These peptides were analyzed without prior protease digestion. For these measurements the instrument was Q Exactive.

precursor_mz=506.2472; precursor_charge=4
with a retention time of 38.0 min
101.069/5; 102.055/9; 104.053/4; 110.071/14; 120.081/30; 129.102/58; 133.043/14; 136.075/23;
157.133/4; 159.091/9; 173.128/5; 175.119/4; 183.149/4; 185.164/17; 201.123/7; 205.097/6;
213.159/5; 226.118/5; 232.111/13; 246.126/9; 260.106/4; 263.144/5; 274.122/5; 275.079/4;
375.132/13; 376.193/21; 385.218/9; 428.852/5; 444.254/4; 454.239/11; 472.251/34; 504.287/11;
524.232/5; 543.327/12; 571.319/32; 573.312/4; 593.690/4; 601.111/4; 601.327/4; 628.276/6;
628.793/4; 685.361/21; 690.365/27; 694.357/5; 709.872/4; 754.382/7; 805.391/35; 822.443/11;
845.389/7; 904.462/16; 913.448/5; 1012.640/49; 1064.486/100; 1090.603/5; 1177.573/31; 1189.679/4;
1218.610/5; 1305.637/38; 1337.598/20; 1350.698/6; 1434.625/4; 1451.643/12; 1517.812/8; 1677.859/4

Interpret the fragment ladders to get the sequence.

The precursor is at m/z 506.2472, its charge is 4+, and its neutral mass is 2020.960 Da.

y series read C-terminus first; origin at water plus a proton (19.018):
y1 175.119: +156.101 = R
y 376.193: +201.074 = possibly N + S (order not shown)
y 504.287: +128.094 = K
y 690.365: +186.078 = W
y 805.391: +115.026 = D
y 904.462: +99.071 = V
y 1064.486: +160.024 = C(+57.02)
y 1177.573: +113.087 = L/I
y 1337.598: +160.025 = C(+57.02)
y 1451.643: +114.045 = N
Last y ion to whole peptide (MH+): 570.32 = residues left unassigned

From the N-terminus, the b series, with one proton (1.007) as its origin:
b 385.218: +384.211 = residues left unassigned
b 472.251: +87.033 = S
b 571.319: +99.068 = V
b 685.361: +114.042 = N
b 845.389: +160.028 = C(+57.02)

Sequence with mass gaps: <gap 384.211>SVNC[Carbamidomethyl]LC[Carbamidomethyl]VDWK<gap 201.074>R. Any L could be I.

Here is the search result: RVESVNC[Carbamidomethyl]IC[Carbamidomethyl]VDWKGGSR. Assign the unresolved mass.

384.211 Da is RVE, whose residues add up to 384.212.
201.074 Da is GGS, whose residues add up to 201.075.
Whole peptide: calculated 2020.957 Da, measured 2020.960.

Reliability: 99%
Ion assignments:
- E immonium, 102.055
- b2-NH3++, 120.081
- C(cam) immonium, 133.043
- W immonium, 159.091
- y1+, 175.119
- int(C[Carbamidomethyl]V-CO), 232.111
- int(C[Carbamidomethyl]I-CO), 246.126
- int(C[Carbamidomethyl]V), 260.106
- int(C[Carbamidomethyl]I), 274.122
- int(NC[Carbamidomethyl]), 275.079
- int(C[Carbamidomethyl]VD), 375.132
- y4+, 376.193
- b3+, 385.218
- a4+, 444.254
- b4-H2O+, 454.239
- b4+, 472.251
- y5+, 504.287
- y9-NH3++, 524.232
- a5+, 543.327
- b5+, 571.319
- b6+, 685.361
- y6+, 690.365
- y7+, 805.391
- b7+, 845.389
- y8+, 904.462
- y9+, 1064.486
- y10+, 1177.573
- y11+, 1337.598
- y12-NH3+, 1434.625
- y12+, 1451.643